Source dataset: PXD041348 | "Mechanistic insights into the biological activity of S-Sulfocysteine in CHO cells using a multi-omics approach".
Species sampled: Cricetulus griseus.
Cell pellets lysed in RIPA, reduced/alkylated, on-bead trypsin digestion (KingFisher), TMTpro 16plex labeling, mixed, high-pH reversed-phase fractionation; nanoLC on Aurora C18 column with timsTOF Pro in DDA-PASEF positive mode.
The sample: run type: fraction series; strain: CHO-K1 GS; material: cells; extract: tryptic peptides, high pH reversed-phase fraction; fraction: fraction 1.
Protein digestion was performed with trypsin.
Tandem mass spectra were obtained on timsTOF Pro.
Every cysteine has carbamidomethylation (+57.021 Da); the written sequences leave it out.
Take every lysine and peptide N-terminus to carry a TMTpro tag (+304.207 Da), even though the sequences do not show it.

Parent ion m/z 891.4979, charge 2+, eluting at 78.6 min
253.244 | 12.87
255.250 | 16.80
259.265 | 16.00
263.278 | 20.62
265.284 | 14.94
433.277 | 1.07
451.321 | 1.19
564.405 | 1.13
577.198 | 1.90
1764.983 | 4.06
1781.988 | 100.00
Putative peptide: QAEEQVNDLK
Assignment confidence: 0.90
Alternative assignments: none
Mass error: -0.2 ppm | Share of listed intensity explained: 54% | Precursor neutral mass: 1780.981 Da | Stretches of unproven order: A2-D8
Peaks accounted for: 433.277 b1, 451.321 y1, 564.405 y2, 1781.988 precursor